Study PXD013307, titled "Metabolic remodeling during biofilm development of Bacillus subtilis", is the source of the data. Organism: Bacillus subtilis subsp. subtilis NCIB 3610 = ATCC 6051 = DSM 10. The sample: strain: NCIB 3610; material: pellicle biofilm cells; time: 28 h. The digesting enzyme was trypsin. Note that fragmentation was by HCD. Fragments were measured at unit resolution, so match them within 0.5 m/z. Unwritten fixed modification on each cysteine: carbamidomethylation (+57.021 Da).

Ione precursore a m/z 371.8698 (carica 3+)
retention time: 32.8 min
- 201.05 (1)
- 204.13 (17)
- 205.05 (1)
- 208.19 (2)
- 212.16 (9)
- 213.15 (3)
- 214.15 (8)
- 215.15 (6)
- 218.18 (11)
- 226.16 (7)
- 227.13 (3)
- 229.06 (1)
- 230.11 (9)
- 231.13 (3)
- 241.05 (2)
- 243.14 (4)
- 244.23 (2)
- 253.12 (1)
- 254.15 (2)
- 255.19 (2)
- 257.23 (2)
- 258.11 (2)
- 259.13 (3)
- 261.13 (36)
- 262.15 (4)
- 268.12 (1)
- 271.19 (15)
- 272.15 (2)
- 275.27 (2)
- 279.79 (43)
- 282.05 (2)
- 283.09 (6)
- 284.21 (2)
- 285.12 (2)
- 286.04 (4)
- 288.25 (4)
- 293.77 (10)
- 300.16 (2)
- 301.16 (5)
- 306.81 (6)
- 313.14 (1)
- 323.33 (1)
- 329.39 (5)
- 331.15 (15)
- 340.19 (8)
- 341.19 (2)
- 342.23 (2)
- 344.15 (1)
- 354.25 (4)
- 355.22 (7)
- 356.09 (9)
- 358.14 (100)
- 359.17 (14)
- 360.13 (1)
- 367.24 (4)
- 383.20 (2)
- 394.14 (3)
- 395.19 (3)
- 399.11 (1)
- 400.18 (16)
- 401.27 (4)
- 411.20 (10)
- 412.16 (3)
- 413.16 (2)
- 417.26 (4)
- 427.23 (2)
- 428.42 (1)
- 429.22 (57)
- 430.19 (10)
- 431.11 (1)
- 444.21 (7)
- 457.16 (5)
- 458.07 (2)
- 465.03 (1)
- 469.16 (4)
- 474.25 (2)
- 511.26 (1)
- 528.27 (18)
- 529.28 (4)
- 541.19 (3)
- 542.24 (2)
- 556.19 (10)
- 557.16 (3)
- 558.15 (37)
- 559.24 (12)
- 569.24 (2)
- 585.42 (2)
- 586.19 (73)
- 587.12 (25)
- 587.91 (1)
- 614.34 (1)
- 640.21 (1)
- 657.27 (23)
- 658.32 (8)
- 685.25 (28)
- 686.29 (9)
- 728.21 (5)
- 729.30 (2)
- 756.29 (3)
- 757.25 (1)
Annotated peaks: 204.13: y2 +GK; 261.13: y3 +G; 358.14: y4 +P; 429.22: y5 +A; 528.27: y6 +V; 214.15: b2 +RG; 400.18: b3 +W; 586.19: b4 +W; 293.77: b4 2+; 685.25: b5 +V; 756.29: b6 +A; 243.14: y3-H2O; 340.19: y4-H2O; 359.17: y4 M+1; 401.27: b3 M+1; 430.19: y5 M+1; 529.28: y6 M+1; 587.12: b4 M+1; 686.29: b5 M+1; 757.25: b6 M+1
Ranking:
* RGWWVAPGGK (prob. 99%)
Molecular formula: C53H76N16O11
Error: -0.3 ppm
From protein: Uncharacterized Nudix hydrolase YvcI (yvcI, O06972)
Protein positions: 26-35